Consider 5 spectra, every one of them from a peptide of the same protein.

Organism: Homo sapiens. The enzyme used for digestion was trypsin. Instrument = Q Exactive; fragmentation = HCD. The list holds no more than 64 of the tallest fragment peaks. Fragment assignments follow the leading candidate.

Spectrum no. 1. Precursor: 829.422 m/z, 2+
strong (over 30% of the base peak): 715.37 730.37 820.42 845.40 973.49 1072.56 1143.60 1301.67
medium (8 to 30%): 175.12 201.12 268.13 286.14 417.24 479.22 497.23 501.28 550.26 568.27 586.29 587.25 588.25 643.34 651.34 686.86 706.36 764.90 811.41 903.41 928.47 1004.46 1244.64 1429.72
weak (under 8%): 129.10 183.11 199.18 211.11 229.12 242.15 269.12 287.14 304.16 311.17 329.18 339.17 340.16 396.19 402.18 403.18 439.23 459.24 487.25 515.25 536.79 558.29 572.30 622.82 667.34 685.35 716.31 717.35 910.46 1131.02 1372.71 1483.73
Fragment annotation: y1 = 175.12 | a2 = 201.12 | b2-18 = 211.11 | b2 = 229.12 | b3-18 = 268.13 | b3 = 286.14 | y2-17 = 287.14 | y2 = 304.16 | internal GTAV = 329.18 | b4-18 = 339.17 | b5-18 = 396.19 | y3 = 417.24 | y8^2+ = 487.25 | b6-18 = 497.23 | b6 = 515.25 | y9^2+ = 536.79 | a7 = 558.29 | b7-18 = 568.27 | y10^2+ = 572.30 | b7 = 586.29 | y11^2+ = 622.82 | y5 = 643.34 | y12^2+ = 651.34 | b8-18 = 667.34 | b8 = 685.35 | y13^2+ = 686.86 | y14-18^2+ = 706.36 | y14^2+ = 715.37 | y6 = 730.37 | y15^2+ = 764.90 | precursor-18^2+ = 820.42 | y7 = 845.40 | b10-18 = 910.46 | b10 = 928.47 | y8 = 973.49 | y9 = 1072.56 | y10 = 1143.60 | y11 = 1244.64 | y12 = 1301.67 | y13 = 1372.71 | y14 = 1429.72 | b15 = 1483.73
Candidate peptides:
1. EVGAGTAVKDSPEIER (0.99)

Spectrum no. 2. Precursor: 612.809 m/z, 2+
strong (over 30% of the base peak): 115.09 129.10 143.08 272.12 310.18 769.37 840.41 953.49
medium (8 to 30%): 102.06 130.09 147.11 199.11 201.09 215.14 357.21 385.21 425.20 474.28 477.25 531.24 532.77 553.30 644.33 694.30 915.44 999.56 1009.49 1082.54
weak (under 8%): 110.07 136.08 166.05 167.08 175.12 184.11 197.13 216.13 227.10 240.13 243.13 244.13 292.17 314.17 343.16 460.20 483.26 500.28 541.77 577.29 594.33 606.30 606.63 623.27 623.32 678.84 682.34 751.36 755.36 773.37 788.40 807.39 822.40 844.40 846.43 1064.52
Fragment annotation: Imm-E = 102.06 | a2 = 115.09 | y1-18 = 129.10 | y1-17 = 130.09 | Imm-Y = 136.08 | b2 = 143.08 | y1 = 147.11 | internal AE = 201.09 | internal EI-28 = 215.14 | internal EI = 243.13 | a3 = 244.13 | b3 = 272.12 | y2-18 = 292.17 | y2 = 310.18 | internal AEI = 314.17 | a4 = 357.21 | b4 = 385.21 | y3 = 425.20 | internal SEKD = 460.20 | y8^2+ = 477.25 | b10-17^2+ = 531.24 | y9-18^2+ = 532.77 | y9^2+ = 541.77 | y4 = 553.30 | y10^2+ = 577.29 | y5 = 682.34 | y6-18 = 751.36 | y6 = 769.37 | y7-18 = 822.40 | y7 = 840.41 | b9 = 915.44 | y8 = 953.49 | y9-18 = 1064.52 | y9 = 1082.54
Candidate peptides:
1. AAEIASEKDYK (0.99)

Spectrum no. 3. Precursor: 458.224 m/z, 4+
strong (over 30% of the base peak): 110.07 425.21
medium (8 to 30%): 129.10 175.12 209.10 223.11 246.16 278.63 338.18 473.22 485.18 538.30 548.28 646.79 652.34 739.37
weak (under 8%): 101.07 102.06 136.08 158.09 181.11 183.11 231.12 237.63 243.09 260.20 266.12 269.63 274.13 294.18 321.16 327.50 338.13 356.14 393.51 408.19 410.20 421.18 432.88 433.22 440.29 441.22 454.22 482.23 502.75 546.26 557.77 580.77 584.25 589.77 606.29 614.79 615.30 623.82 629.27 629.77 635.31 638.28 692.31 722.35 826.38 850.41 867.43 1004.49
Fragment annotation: Imm-Q = 101.07 | Imm-E = 102.06 | Imm-H = 110.07 | Imm-Y = 136.08 | y1-17 = 158.09 | y1 = 175.12 | a2 = 181.11 | b2 = 209.10 | b4^2+ = 243.09 | internal HQ = 266.12 | y2-17 = 321.16 | b3-18 = 338.13 | y2 = 338.18 | b3 = 356.14 | b10^3+ = 393.51 | y3-17 = 408.19 | b4-64 = 421.18 | y3 = 425.21 | b8-18^2+ = 473.22 | b8^2+ = 482.23 | b4 = 485.18 | y8^2+ = 502.75 | y4 = 538.30 | b9^2+ = 546.26 | b10-18^2+ = 580.77 | b5 = 584.25 | b10^2+ = 589.77 | y10-17^2+ = 615.30 | y10^2+ = 623.82 | y5-17 = 635.31 | b11-17^2+ = 638.28 | b11^2+ = 646.79 | y5 = 652.34 | y6-17 = 722.35 | y6 = 739.37 | b7 = 826.38 | y7-17 = 850.41 | y7 = 867.43 | y8 = 1004.49
Candidate peptides:
1. HAM[+15.9949]EVNKHQSNISYR (0.99)

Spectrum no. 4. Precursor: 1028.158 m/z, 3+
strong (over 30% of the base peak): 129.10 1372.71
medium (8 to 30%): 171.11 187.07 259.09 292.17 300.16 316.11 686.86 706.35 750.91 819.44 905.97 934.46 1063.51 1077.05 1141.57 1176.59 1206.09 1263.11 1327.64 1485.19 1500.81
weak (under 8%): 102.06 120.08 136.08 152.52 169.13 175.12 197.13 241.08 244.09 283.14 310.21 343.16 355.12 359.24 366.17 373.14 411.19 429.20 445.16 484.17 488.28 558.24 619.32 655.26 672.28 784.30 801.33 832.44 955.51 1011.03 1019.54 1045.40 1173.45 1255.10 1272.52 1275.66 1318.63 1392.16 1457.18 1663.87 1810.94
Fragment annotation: Imm-E = 102.06 | Imm-F = 120.08 | Imm-Y = 136.08 | internal PV-28 = 169.13 | b2 = 171.11 | y1 = 175.12 | internal GE = 187.07 | internal PV = 197.13 | internal EE-18 = 241.08 | internal EN = 244.09 | internal EE = 259.09 | internal YK = 292.17 | b3 = 300.16 | internal PVI = 310.21 | internal GEE = 316.11 | internal DQV = 343.16 | internal EEN-18 = 355.12 | y3 = 359.24 | internal EEN = 373.14 | b4-18 = 411.19 | b4 = 429.20 | internal GEEE = 445.16 | y4 = 488.28 | b5 = 558.24 | y5 = 619.32 | b6-17 = 655.26 | b6 = 672.28 | y12^2+ = 686.86 | y6 = 706.35 | y13^2+ = 750.91 | b7-17 = 784.30 | b7 = 801.33 | y7 = 819.44 | y14^2+ = 832.44 | y15^2+ = 905.97 | y8 = 934.46 | y16^2+ = 955.51 | y17-17^2+ = 1011.03 | y17^2+ = 1019.54 | b9 = 1045.40 | y9 = 1063.51 | y18^2+ = 1077.05 | y19^2+ = 1141.57 | b10 = 1173.45 | y10 = 1176.59 | y20^2+ = 1206.09 | y21^2+ = 1263.11 | b11 = 1272.52 | y11 = 1275.66 | y22-18^2+ = 1318.63 | y22^2+ = 1327.64 | y12 = 1372.71 | y23^2+ = 1392.16 | y25^2+ = 1485.19 | y13 = 1500.81 | y14 = 1663.87 | y15 = 1810.94
Candidate peptides:
1. IGEEENEEDQVFYKPVIEDLSMELAR (0.99)

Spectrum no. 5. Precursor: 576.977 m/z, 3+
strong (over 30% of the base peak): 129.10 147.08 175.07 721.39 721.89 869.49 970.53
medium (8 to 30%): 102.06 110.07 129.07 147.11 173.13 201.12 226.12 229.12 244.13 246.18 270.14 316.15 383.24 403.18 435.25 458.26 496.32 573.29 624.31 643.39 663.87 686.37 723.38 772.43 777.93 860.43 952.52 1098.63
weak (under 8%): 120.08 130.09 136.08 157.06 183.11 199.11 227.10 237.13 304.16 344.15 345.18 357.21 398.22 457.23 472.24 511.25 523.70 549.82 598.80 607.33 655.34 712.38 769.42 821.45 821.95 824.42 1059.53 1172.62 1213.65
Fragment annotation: Imm-E = 102.06 | Imm-H = 110.07 | Imm-F = 120.08 | y1-18 = 129.10 | y1-17 = 130.09 | a2 = 147.08 | y1 = 147.11 | b2-18 = 157.06 | internal SL-28 = 173.13 | b2 = 175.07 | internal SL-18 = 183.11 | internal TP = 199.11 | internal SL = 201.12 | internal PE = 227.10 | internal LD = 229.12 | internal HV = 237.13 | internal DK = 244.13 | y2 = 246.18 | b3-18 = 270.14 | internal SLD = 316.15 | internal DLD = 344.15 | internal DKT = 345.18 | internal LDK = 357.21 | y3 = 383.24 | internal FLH = 398.22 | b4 = 403.18 | y7^2+ = 435.25 | internal LDLD = 457.23 | internal LDKT = 458.26 | internal DLDK = 472.24 | y4 = 496.32 | y9^2+ = 549.82 | y10^2+ = 607.33 | internal PEFLH = 624.31 | y5 = 643.39 | y11^2+ = 663.87 | y12-18^2+ = 712.38 | y12^2+ = 721.39 | y12^2+ isotope = 721.89 | internal PEFLHV = 723.38 | y13-17^2+ = 769.42 | y6 = 772.43 | y13^2+ = 777.93 | y14^2+ = 821.45 | y14^2+ isotope = 821.95 | b8 = 860.43 | y7 = 869.49 | y8-18 = 952.52 | y8 = 970.53 | y9 = 1098.63 | y10 = 1213.65
Candidate peptides:
1. SSLDLDKTPEFLHVK (0.99)

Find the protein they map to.
Nebulette (NEBL, O76041).

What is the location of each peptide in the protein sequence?
IGEEENEEDQVFYKPVIEDLSMELAR (18-43), HAMEVNKHQSNISYR (150-164), SSLDLDKTPEFLHVK (387-401), AAEIASEKDYK (477-487), EVGAGTAVKDSPEIER (598-613).

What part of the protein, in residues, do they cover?
83 out of 1014 residues (8%).